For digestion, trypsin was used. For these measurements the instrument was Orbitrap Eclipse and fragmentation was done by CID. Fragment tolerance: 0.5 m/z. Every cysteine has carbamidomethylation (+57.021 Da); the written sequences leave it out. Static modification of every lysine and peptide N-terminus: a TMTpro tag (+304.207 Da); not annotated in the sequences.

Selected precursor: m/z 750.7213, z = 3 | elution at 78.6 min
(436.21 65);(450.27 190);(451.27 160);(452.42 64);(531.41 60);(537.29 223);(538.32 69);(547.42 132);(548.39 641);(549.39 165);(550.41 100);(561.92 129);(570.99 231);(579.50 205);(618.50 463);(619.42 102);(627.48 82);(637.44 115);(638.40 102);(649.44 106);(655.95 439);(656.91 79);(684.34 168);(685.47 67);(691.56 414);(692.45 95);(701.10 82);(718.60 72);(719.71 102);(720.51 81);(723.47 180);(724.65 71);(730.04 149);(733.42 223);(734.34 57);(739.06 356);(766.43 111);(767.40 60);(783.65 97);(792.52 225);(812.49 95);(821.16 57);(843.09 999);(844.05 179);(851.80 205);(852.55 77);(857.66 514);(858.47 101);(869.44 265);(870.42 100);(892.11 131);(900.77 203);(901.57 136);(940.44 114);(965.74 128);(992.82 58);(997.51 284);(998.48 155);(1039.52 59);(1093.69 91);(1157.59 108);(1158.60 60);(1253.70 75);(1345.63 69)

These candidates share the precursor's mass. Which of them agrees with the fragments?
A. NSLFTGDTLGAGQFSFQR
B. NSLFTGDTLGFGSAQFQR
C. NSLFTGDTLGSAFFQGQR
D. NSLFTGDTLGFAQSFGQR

NSLFTGDTLGAGQFSFQR (A).

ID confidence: 99%
Fragment assignments: y3 at 450.27, y4 at 537.29, y4 isotope at 538.32, b9-H2O 2+ at 618.50, b9 2+ at 627.48, b10 2+ at 655.95, y5 at 684.34, y5 isotope at 685.47, b11 2+ at 691.56, b4 at 766.43, b4 isotope at 767.40, y6 at 812.49, b14 2+ at 857.66, y7 at 869.44, y7 isotope at 870.42, b15-H2O 2+ at 892.11, y8 at 940.44, b16-H2O 2+ at 965.74, y9 at 997.51, y9 isotope at 998.48, b7 at 1039.52, b9 at 1253.70